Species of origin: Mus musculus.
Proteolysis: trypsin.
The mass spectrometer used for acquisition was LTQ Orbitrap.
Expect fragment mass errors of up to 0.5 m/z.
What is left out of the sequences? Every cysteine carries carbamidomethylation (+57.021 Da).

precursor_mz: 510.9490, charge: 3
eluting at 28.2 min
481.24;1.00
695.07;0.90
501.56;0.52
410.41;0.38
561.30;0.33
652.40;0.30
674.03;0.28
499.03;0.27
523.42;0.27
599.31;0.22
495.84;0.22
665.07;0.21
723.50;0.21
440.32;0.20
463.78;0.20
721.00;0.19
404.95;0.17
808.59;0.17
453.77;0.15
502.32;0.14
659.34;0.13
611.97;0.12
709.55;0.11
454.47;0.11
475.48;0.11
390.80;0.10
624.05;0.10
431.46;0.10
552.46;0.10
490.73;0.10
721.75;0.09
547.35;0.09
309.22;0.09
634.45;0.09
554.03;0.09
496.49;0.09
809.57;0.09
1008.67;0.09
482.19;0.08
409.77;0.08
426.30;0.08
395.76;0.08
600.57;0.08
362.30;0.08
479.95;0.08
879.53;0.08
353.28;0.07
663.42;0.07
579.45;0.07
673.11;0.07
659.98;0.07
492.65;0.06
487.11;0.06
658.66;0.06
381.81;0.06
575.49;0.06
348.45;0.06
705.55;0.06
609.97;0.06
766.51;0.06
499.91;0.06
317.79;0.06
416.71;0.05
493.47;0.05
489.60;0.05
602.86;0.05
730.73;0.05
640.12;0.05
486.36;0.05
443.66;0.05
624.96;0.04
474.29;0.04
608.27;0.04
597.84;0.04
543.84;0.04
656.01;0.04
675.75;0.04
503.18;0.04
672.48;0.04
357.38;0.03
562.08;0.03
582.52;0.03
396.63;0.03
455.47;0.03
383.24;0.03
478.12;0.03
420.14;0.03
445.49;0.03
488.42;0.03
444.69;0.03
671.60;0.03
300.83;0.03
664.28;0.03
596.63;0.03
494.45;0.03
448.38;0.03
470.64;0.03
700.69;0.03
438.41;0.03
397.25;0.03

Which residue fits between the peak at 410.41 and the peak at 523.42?
The match is leucine or isoleucine (L/I): gap 113.01, residue mass 113.08.

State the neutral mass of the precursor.
Using (m/z − 1.00728) × 3, the mass is 1529.825 Da.

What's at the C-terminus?
Arginine [R].

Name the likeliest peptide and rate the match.
LAQGHTTVAELTQR(+6)
Conf.: 99%

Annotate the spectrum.
309.22  y2
404.95  b8 2+
410.41  y3
431.46  b9-H2O 2+
440.32  b9 2+
523.42  y4
552.46  b11-H2O 2+
561.30  b11 2+
611.97  b12 2+
634.45  y5-H2O
652.40  y5
674.03  y12 2+
709.55  b7 or y13 2+
723.50  y6
808.59  b8
809.57  b8 13C
879.53  b9
1008.67  b10

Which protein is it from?
Plectin (Plec, Q9QXS1), residues 2816 to 2829.

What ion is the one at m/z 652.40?
The peak at m/z 652.40 is assigned to y5, which represents the last 5 residues (ELTQR), charge 1+.

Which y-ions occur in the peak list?
y2, y3, y4, y5, y6 and y12.

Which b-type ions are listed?
b8, b9, b10, b11 and b12.